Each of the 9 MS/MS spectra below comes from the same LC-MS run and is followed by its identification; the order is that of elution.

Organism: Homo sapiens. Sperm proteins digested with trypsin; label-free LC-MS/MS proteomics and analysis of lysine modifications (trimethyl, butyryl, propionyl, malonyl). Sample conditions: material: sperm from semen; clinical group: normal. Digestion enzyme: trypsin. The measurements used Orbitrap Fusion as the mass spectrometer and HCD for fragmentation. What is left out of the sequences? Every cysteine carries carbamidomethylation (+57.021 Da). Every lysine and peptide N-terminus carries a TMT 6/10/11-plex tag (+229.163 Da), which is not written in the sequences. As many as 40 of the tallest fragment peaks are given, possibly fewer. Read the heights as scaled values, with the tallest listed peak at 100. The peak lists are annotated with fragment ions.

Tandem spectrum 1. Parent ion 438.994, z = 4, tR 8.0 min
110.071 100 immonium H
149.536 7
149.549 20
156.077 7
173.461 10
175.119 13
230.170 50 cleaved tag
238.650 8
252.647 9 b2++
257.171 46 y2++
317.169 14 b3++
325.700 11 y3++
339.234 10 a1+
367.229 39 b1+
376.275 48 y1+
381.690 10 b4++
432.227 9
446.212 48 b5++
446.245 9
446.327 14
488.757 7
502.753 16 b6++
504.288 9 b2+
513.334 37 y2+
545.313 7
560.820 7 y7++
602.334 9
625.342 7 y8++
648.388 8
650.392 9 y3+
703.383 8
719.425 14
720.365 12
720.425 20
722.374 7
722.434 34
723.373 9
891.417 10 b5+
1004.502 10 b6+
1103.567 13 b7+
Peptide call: HHEEEIVHHK, probability 0.99
Mods: only the fixed ones
Monoisotopic mass: 1751.9473 Da
Explained intensity: 69%
Backbone bonds with an ion: 9 of 9
Protein's organism: Homo sapiens
Order not shown by the fragments: none

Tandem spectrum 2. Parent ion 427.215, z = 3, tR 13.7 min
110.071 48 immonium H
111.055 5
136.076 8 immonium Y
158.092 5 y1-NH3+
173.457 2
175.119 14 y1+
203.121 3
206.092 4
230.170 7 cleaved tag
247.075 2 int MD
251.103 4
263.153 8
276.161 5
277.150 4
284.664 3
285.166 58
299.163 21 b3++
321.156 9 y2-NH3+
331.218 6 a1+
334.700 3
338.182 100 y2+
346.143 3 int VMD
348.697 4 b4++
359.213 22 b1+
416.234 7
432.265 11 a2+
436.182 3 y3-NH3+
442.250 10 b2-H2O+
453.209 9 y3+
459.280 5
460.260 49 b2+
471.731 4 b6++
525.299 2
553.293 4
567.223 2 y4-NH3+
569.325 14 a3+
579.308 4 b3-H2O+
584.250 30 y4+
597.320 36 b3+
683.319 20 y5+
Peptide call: ETHVMDYR, probability 0.99
Mods: only the fixed ones
Monoisotopic mass: 1278.6230 Da
Explained intensity: 79%
Backbone bonds with an ion: 7 of 7
Protein's organism: Homo sapiens
Order not shown by the fragments: none

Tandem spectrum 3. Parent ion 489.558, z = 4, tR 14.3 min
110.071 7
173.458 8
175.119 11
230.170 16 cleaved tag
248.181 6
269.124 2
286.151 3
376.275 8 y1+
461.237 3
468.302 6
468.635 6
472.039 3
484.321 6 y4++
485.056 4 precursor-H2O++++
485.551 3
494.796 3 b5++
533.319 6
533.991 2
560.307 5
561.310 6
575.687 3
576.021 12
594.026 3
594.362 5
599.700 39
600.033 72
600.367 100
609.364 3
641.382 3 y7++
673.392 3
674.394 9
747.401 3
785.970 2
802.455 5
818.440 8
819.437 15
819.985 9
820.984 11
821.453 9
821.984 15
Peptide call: SKGQESFKK, probability 0.90
Mods: only the fixed ones
Monoisotopic mass: 1954.2023 Da
Explained intensity: 9%
Backbone bonds with an ion: 3 of 8
Protein's organism: Homo sapiens
Order not shown by the fragments: S1-K2, G3-E5, S6-K8

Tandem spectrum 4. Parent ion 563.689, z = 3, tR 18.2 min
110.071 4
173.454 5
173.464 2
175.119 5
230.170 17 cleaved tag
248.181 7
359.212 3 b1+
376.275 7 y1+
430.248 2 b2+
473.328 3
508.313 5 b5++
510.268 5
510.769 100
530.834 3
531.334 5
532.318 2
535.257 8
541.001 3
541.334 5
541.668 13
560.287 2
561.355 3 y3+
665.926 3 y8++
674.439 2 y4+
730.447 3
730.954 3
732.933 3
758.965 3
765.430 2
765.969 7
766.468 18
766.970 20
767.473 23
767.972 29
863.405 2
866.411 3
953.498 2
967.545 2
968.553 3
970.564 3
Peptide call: EAVKELGQK, probability 0.90
Mods: only the fixed ones
Monoisotopic mass: 1688.0441 Da
Explained intensity: 12%
Backbone bonds with an ion: 5 of 8
Protein's organism: Homo sapiens
Order not shown by the fragments: V3-E5, G7-Q8

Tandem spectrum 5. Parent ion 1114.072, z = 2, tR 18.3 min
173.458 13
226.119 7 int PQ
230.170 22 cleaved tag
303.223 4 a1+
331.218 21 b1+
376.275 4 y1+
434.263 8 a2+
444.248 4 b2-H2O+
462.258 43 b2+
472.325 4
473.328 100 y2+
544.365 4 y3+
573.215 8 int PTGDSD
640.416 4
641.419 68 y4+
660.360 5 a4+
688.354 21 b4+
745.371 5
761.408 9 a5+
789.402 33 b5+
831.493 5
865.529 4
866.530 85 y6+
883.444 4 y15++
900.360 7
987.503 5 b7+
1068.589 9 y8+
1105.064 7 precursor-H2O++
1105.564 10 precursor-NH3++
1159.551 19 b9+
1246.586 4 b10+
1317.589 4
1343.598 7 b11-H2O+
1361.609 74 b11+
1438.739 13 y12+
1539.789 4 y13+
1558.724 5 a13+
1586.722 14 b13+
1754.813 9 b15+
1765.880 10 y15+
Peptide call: TMPETPTGDSDPQPAPK, probability 0.99
Mods: only the fixed ones
Monoisotopic mass: 2226.1244 Da
Explained intensity: 93%
Backbone bonds with an ion: 12 of 16
Protein's organism: Homo sapiens
Order not shown by the fragments: P3-E4, P6-T7, G8-D9, P12-Q13

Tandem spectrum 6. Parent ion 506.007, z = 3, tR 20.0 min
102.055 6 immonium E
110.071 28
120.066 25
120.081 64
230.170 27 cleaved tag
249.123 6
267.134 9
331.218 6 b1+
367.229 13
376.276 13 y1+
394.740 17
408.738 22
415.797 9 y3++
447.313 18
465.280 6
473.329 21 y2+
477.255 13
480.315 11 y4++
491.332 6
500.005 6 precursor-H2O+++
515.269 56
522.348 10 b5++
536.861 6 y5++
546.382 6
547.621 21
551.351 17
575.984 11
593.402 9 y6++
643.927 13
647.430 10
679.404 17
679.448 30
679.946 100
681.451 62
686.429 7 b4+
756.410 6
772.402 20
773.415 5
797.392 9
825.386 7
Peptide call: TLLEKPK, probability 0.90
Mods: only the fixed ones
Monoisotopic mass: 1515.0005 Da
Explained intensity: 18%
Backbone bonds with an ion: 6 of 6
Protein's organism: Homo sapiens
Order not shown by the fragments: none

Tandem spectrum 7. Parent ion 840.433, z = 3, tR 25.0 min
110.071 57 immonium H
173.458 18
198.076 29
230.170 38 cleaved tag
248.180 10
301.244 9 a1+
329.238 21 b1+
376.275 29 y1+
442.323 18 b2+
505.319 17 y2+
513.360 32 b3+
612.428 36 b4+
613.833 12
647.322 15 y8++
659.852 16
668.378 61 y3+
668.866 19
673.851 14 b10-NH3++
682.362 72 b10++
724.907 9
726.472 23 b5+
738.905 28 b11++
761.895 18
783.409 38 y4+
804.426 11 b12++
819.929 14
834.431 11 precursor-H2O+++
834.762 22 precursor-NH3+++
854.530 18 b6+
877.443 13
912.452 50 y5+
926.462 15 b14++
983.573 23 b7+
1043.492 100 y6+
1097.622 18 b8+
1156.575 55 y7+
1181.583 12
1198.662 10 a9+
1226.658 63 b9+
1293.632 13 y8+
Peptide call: VLAVNQENEHLMEDYEK, probability 0.99
Mods: only the fixed ones
Monoisotopic mass: 2518.2779 Da
Explained intensity: 84%
Backbone bonds with an ion: 16 of 16
Protein's organism: Homo sapiens
Order not shown by the fragments: none

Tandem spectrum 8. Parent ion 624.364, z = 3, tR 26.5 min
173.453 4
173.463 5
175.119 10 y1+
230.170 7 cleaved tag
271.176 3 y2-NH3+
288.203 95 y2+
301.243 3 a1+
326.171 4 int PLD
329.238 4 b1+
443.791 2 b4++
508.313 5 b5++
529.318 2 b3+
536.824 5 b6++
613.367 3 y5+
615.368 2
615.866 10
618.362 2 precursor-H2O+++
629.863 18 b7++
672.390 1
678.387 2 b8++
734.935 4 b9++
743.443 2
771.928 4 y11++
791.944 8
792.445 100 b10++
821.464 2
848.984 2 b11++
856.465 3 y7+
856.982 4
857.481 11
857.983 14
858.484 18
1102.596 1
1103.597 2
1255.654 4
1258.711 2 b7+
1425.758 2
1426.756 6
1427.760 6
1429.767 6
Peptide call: VAEKEGWPLDIR, probability 0.99
Mods: only the fixed ones
Monoisotopic mass: 1870.0718 Da
Explained intensity: 72%
Backbone bonds with an ion: 10 of 11
Protein's organism: Homo sapiens
Order not shown by the fragments: A2-E3

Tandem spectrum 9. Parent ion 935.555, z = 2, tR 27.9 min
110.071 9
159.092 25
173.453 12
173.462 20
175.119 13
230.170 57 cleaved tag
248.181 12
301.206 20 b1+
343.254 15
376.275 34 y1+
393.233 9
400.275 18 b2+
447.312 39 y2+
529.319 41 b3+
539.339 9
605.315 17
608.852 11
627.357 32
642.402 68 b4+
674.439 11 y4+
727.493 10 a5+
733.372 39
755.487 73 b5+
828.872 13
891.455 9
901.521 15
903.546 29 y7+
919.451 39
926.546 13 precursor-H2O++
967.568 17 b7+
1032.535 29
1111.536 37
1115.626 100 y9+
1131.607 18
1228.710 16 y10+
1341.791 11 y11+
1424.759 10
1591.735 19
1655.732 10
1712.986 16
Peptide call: AVELLPDGTANLAK, probability 0.99
Mods: only the fixed ones
Monoisotopic mass: 1869.0977 Da
Explained intensity: 56%
Backbone bonds with an ion: 9 of 13
Protein's organism: Homo sapiens
Order not shown by the fragments: P6-D7, G8-A10, N11-L12